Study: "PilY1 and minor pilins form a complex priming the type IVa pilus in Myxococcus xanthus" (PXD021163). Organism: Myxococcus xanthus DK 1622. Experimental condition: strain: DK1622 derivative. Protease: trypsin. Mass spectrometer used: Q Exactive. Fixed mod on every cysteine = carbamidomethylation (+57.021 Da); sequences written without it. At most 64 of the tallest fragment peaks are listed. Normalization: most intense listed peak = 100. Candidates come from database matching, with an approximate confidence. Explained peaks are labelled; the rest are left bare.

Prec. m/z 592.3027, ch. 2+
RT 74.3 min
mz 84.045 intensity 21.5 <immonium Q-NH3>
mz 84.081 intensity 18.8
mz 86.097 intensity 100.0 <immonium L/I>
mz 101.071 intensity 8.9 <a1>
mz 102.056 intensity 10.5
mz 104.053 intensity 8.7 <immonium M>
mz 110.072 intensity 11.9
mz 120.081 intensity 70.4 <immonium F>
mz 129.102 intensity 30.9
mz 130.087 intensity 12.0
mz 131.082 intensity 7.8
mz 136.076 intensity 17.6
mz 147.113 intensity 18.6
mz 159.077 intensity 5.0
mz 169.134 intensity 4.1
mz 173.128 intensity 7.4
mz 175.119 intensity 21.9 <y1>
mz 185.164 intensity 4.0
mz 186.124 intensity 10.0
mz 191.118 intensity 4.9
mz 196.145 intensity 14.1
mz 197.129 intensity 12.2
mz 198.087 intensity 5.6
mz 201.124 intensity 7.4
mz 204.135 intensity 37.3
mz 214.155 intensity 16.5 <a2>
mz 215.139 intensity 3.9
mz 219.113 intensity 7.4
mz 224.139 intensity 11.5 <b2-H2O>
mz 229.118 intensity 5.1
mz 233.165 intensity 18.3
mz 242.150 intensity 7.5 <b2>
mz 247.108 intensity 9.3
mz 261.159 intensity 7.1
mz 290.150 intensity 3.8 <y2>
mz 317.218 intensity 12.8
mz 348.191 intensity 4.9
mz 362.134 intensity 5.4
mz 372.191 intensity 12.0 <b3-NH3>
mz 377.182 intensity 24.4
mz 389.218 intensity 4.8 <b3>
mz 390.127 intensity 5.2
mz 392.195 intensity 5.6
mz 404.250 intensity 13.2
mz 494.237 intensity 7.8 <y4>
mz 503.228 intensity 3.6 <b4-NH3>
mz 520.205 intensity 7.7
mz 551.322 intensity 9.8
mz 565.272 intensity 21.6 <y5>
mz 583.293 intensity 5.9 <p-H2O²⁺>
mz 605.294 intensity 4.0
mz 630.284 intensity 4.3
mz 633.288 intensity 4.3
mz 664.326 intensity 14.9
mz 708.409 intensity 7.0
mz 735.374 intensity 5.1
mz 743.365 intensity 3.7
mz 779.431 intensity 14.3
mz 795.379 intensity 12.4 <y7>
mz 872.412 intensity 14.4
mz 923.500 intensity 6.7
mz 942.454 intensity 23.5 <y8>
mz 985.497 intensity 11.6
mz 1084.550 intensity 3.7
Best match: QLFMVAGFDR [near certain]
Modifications: none
Formula: C54H82N14O14S
Theoretical neutral mass: 1182.5856 Da
Mass error: +4.5 ppm
Share of listed intensity explained: 43%
Bonds covered: 6 of 9
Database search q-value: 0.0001
Precursor neutral mass: 1182.591 Da
Order not shown by the fragments: Q1-L2, M4-V5, G7-F8
Probably mixed in: FLSQPFFVAK [z=2] - 147.11 (y1), 261.16 (b2), 317.22 (y3), 348.19 (b3), 708.41 (y6), 923.50 (y8)